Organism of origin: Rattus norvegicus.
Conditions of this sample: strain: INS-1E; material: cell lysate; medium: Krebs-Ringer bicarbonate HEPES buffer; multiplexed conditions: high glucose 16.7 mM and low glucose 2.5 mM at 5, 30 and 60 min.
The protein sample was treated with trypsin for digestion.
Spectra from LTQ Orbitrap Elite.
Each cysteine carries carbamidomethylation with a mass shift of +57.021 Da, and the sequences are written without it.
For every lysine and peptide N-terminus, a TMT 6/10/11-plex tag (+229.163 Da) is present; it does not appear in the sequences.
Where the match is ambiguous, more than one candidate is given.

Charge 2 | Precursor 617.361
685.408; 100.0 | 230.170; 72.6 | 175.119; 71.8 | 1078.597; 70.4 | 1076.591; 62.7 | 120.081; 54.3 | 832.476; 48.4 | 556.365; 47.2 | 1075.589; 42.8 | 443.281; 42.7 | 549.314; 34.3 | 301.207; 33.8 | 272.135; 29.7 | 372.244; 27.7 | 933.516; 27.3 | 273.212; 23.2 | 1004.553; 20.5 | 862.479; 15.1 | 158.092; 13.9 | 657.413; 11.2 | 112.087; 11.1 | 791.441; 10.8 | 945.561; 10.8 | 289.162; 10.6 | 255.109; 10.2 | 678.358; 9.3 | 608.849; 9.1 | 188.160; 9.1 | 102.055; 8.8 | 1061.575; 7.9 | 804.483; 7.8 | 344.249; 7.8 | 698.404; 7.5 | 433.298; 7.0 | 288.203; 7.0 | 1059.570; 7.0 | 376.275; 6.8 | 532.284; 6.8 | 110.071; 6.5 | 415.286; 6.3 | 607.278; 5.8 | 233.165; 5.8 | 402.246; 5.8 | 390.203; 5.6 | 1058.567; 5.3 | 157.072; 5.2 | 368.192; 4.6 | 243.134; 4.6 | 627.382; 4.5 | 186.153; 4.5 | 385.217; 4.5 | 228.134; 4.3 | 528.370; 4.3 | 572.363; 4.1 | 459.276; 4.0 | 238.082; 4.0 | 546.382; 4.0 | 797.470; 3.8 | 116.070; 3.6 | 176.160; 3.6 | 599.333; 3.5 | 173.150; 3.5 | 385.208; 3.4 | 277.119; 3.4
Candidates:
1) AAALEFLNR - 99%
Elemental formula: C53[13C]4H93N14[15N]O15
Theoretical neutral mass: 1232.7080 Da
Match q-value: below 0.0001
Protein: Stress-induced-phosphoprotein 1 (Stip1, O35814)
Position in protein: 79-87
Neutral mass: 1232.707 Da
Order taken from the database: none
Ions assigned:
685.408; 100.0 (b5) | 230.170; 72.6 (intact tag) | 175.119; 71.8 (y1) | 1078.597; 70.4 (n/a) | 1076.591; 62.7 (n/a) | 120.081; 54.3 (immonium F) | 832.476; 48.4 (b6) | 556.365; 47.2 (b4) | 1075.589; 42.8 (n/a) | 443.281; 42.7 (b3) | 549.314; 34.3 (y4) | 301.207; 33.8 (b1) | 272.135; 29.7 (y2-NH3) | 372.244; 27.7 (b2) | 933.516; 27.3 (y8) | 273.212; 23.2 (a1) | 1004.553; 20.5 (n/a) | 862.479; 15.1 (y7) | 158.092; 13.9 (y1-NH3) | 657.413; 11.2 (a5) | 112.087; 11.1 (immonium R-NH3) | 791.441; 10.8 (y6) | 945.561; 10.8 (b7) | 289.162; 10.6 (y2) | 255.109; 10.2 (n/a) | 678.358; 9.3 (y5) | 608.849; 9.1 (parent-NH3 2+) | 188.160; 9.1 (n/a) | 102.055; 8.8 (immonium E) | 1061.575; 7.9 (n/a) | 804.483; 7.8 (a6) | 344.249; 7.8 (a2) | 698.404; 7.5 (n/a) | 433.298; 7.0 (n/a) | 288.203; 7.0 (n/a) | 1059.570; 7.0 (n/a) | 376.275; 6.8 (n/a) | 532.284; 6.8 (y4-NH3) | 110.071; 6.5 (n/a) | 415.286; 6.3 (a3) | 607.278; 5.8 (n/a) | 233.165; 5.8 (n/a) | 402.246; 5.8 (y3) | 390.203; 5.6 (internal LEF) | 1058.567; 5.3 (n/a) | 157.072; 5.2 (n/a) | 368.192; 4.6 (n/a) | 243.134; 4.6 (internal LE) | 627.382; 4.5 (n/a) | 186.153; 4.5 (n/a) | 385.217; 4.5 (y3-NH3) | 228.134; 4.3 (internal LN) | 528.370; 4.3 (a4) | 572.363; 4.1 (n/a) | 459.276; 4.0 (n/a) | 238.082; 4.0 (n/a) | 546.382; 4.0 (n/a) | 797.470; 3.8 (n/a) | 116.070; 3.6 (n/a) | 176.160; 3.6 (n/a) | 599.333; 3.5 (n/a) | 173.150; 3.5 (n/a) | 385.208; 3.4 (internal AALE) | 277.119; 3.4 (internal EF)